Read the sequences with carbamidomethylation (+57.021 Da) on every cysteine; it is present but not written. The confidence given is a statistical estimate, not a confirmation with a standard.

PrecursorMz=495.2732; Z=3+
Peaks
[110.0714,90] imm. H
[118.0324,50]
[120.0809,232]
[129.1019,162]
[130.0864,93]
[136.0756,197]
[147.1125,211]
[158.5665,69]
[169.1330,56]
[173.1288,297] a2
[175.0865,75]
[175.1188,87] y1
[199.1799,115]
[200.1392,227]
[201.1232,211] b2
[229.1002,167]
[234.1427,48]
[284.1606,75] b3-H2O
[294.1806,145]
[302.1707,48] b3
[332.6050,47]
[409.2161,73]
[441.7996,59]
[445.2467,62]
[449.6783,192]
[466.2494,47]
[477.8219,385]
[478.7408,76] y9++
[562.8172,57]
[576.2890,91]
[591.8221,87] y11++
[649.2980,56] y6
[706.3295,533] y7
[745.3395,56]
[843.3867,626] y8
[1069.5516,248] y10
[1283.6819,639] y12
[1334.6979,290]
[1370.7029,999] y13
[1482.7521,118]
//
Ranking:
1. LSTLILHGGGTVCR (0.99)
Calculated monoisotopic mass: 1482.7977 Da
Precursor error: +0.1 ppm
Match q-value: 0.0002
Source protein: Telomeric repeat-binding factor 2-interacting protein 1 (TERF2IP, Q9NYB0)
Position in protein: 42-55
Protein's organism: Homo sapiens
Precursor neutral mass: 1482.798 Da

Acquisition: Organism of origin: Homo sapiens. DSP-crosslinked HCT116 lysates; antibody pull-down on protein G magnetic beads, on-column trypsin digestion, C18 StageTips; 50 cm PepMap column, 140 min gradient, Q Exactive Plus, data-dependent top-10 HCD; MaxQuant/Andromeda peak lists. Conditions of this sample: strain: HCT116; material: cells; treatment: DSP crosslinking; extract: immunoprecipitation, on-bead tryptic digest. Digestion protease: trypsin. The experiment used Q Exactive Plus as its mass spectrometer. Where isotope peaks gave a fragment's charge, it was converted to its singly charged m/z.